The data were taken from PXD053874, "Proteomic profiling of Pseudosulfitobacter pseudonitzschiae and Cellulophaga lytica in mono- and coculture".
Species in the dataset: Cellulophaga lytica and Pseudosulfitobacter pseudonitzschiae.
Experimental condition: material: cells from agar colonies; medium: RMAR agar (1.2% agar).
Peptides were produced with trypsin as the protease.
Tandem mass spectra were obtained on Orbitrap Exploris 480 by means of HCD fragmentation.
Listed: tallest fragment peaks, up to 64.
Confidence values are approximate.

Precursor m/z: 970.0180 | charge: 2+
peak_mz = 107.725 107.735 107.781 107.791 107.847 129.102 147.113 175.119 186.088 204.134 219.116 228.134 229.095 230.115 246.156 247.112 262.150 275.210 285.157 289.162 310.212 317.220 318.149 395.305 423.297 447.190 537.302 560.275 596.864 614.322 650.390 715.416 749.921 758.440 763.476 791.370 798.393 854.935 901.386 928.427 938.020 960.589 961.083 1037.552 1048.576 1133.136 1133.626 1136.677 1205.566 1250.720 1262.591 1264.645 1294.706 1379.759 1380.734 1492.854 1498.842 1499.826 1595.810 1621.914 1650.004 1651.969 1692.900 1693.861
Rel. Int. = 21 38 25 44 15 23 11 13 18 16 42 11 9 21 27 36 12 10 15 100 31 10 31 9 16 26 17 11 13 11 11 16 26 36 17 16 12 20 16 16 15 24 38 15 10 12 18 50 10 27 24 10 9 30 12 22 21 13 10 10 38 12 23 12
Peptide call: M[Oxidation]VAELENPYILLFDKK, secure
PTMs: oxidation on M1
Elemental formula: C90H143N19O26S
Precursor mass error: +2.2 ppm
Explained intensity: 31%
Cleavages seen: 11 of 15
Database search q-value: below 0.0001
Protein match: Chaperonin GroEL (groEL, F0RCC5)
Organism: Cellulophaga lytica
Fragment matches:
129.102 y1-H2O+
147.113 y1+
219.116 a2+
247.112 b2+
275.210 y2+
318.149 b3+
447.190 b4+
537.302 y4+
560.275 b5+
650.390 y5+
763.476 y6+
938.020 prec-CH4SO++
1136.677 y9+
1250.720 y10+
1379.759 y11+
1492.854 y12+
1621.914 y13+
1692.900 y14+